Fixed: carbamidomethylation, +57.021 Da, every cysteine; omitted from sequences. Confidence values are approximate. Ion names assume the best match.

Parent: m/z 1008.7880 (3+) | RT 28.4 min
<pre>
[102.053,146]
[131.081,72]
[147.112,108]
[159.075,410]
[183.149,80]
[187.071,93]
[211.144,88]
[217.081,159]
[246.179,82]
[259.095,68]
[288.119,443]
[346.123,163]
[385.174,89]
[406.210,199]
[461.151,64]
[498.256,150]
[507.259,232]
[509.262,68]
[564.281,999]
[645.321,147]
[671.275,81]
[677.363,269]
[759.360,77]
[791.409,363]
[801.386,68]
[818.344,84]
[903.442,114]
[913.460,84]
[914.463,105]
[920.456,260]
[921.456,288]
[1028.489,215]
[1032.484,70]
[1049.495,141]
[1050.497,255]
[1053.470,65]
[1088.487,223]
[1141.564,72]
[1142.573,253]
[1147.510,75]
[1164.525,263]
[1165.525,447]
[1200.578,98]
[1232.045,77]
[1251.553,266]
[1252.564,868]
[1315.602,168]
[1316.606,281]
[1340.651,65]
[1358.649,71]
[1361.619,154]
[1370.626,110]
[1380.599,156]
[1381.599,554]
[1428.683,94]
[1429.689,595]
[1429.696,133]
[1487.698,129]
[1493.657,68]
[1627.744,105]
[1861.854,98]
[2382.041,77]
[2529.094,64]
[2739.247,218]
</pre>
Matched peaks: {"147.112": "y1", "246.179": "y2", "406.210": "y3", "507.259": "y4", "564.281": "y5", "677.363": "y6", "791.409": "y7", "920.456": "y8", "1049.495": "y9", "1164.525": "y10", "1251.553": "y11", "1380.599": "y12", "159.075": "b2", "288.119": "b3", "385.174": "b4", "498.256": "b5", "645.321": "b6", "1200.578": "b11", "1315.602": "b12", "1428.683": "b13", "1032.484": "y9-NH3", "1147.510": "y10-NH3", "801.386": "b8-H2O", "1381.599": "b25-NH3^2", "131.081": "a2", "183.149": "internal-PL-CO", "187.071": "internal-GE", "211.144": "internal-PL", "217.081": "internal-SE", "259.095": "internal-EE", "346.123": "internal-SEE", "461.151": "internal-EESD", "921.456": "y8 isotope", "1429.696": "b13 isotope"}
Proposed peptide: TGEPLFSSHMLDLSEESDEENIGTCVK
Match probability: 99%
Modified residues: only the fixed ones
Chemical formula: C126H198N32O50S2
Calculated monoisotopic mass: 3023.3376 Da
Backbone bonds with an ion: 20 of 26
Neutral mass: 3023.342 Da

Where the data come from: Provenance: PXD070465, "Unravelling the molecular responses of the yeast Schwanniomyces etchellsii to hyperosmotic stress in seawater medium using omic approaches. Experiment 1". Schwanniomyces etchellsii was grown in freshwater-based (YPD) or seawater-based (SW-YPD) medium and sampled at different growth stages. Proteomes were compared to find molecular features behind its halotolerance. Recorded for this sample: organism: Schwanniomyces etchellsii; strain: CECT 11406; material: yeast cells. The sample was digested using trypsin. Acquired on TripleTOF 6600+.